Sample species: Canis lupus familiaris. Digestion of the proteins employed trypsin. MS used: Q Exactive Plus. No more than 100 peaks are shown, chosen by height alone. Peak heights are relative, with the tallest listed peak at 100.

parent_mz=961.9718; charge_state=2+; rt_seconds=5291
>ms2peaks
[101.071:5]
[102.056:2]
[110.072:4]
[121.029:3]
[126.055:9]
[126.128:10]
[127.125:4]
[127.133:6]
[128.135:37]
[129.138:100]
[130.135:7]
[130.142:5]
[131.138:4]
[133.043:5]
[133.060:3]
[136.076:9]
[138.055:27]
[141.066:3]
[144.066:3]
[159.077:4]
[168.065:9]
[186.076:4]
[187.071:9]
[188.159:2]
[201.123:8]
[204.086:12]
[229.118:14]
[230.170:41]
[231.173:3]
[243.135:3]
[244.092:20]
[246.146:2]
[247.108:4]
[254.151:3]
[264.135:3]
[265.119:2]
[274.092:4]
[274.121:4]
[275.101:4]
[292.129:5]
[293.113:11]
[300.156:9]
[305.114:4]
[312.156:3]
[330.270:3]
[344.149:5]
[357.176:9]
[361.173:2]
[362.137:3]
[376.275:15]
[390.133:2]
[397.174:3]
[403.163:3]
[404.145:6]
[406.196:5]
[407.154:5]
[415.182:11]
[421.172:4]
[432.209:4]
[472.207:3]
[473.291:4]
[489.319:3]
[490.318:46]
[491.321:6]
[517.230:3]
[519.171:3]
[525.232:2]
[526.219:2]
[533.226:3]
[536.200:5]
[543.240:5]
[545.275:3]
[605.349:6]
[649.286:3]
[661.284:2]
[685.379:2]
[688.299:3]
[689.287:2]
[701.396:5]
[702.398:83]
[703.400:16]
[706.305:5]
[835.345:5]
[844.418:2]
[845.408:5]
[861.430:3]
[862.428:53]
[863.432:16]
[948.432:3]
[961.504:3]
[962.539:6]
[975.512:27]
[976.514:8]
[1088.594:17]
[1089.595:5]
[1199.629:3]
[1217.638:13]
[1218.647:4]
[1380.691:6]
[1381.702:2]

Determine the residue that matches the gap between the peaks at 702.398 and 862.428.
Between the peaks lies a gap of 160.030, matching cysteine (C) with carbamidomethylation, for which the residue mass is 160.031.

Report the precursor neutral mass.
A neutral mass of 1921.929 Da follows from (m/z − 1.00728) × 2.

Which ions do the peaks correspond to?
- 376.275: y1 +K[TMT6plex]
- 490.318: y2 +N
- 605.349: y3 +D
- 702.398: y4 +P
- 862.428: y5 +C[Carbamidomethyl]
- 975.512: y6 +L
- 1088.594: y7 +L
- 1217.638: y8 +E
- 1380.691: y9 +Y
- 187.071: b2 +AD
- 300.156: b3 +L
- 415.182: b4 +D
- 543.240: b5 +Q
- 706.305: b6 +Y
- 835.345: b7 +E
- 948.432: b8 +L
- 473.291: y2-NH3
- 844.418: y5-H2O
- 845.408: y5-NH3
- 1199.629: y8-H2O
- 397.174: b4-H2O
- 525.232: b5-H2O
- 526.219: b5-NH3
- 688.299: b6-H2O
- 159.077: a2
- 201.123: int. DL-CO
- 229.118: int. DL
- 243.135: int. EL
- 244.092: int. DQ
- 264.135: int. QY-CO
- 265.119: int. YE-CO
- 274.121: int. LC[Carbamidomethyl]
- 275.101: int. YE-H2O
- 292.129: int. QY
- 293.113: int. YE
- 357.176: int. LDQ
- 403.163: int. QYE-H2O
- 406.196: int. YEL
- 407.154: int. DQY
- 421.172: int. QYE
- 472.207: int. DLDQ
- 536.200: int. DQYE
- 101.071: imm. Q
- 102.056: imm. E
- 133.043: imm. C(cam)
- 136.076: imm. Y
- 230.170: cleaved tag
- 126.128: tag reporter
- 127.125: tag reporter
- 127.133: tag reporter
- 128.135: tag reporter
- 129.138: tag reporter
- 130.135: tag reporter
- 130.142: tag reporter
- 131.138: tag reporter
- 231.173: cleaved tag isotope
- 491.321: y2 isotope
- 703.400: y4 isotope
- 863.432: y5 isotope
- 976.514: y6 isotope
- 1089.595: y7 isotope
- 1218.647: y8 isotope
- 1381.702: y9 isotope

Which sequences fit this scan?
- ADLDQYELLC[Carbamidomethyl]PDNK[TMT6plex] | high

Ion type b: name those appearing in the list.
b2, b3, b4, b5, b6, b7 and b8.

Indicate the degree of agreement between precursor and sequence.
The mass error is -0.2 ppm, as the calculated m/z is 961.9720.